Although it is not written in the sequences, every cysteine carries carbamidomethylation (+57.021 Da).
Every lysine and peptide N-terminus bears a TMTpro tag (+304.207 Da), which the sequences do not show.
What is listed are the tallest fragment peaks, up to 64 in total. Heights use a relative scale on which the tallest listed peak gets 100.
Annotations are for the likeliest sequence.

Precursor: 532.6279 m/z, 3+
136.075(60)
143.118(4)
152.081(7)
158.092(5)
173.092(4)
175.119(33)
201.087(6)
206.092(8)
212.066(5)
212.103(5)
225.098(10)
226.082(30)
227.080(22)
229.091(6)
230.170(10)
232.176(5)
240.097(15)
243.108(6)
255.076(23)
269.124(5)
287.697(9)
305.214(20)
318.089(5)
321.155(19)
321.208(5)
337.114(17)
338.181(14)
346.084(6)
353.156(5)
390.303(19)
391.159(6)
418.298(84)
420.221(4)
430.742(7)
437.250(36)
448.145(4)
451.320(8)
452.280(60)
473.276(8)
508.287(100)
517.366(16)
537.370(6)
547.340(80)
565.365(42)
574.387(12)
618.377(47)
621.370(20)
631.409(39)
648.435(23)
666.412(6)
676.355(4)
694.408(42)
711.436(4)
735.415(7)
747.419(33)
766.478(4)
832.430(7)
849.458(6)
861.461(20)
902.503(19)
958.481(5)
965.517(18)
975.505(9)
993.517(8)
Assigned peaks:
| m/z | ion |
|---|---|
| 508.287 | y4 |
| 418.298 | b1 |
| 547.340 | b2 |
| 136.075 | imm(Y) |
| 618.377 | b3 |
| 437.250 | y3 |
| 747.419 | b4 |
| 175.119 | y1 |
| 305.214 | intact tag |
| 861.461 | b5 |
| 621.370 | y5 |
| 321.155 | y2-NH3 |
| 390.303 | a1 |
| 338.181 | y2 |
| 975.505 | b6 |
| 832.430 | y7-NH3 |
| 735.415 | y6 |
| 201.087 | int. EA |
| 229.091 | int. NN |
| 849.458 | y7 |
| 158.092 | y1-NH3 |
| 958.481 | b6-NH3 |
| 173.092 | int. EA-CO |
| 420.221 | y3-NH3 |
Candidate: LEAENNLAVYR, probability 99%
PTMs: only the fixed ones
Cleavages seen: 10 of 10
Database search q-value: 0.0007
Source protein: Glial fibrillary acidic protein (Gfap, P47819)
Location: 161-171
Taxon: Rattus norvegicus
Stretches of unproven order: none

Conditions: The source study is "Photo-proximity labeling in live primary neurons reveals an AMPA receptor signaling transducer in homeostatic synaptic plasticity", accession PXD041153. The origin of the sample is Rattus norvegicus. Sample conditions: material: primary neurons. The digestion used trypsin. Instrument = Orbitrap Exploris 480. Where isotope peaks gave a fragment's charge, it was converted to its singly charged m/z.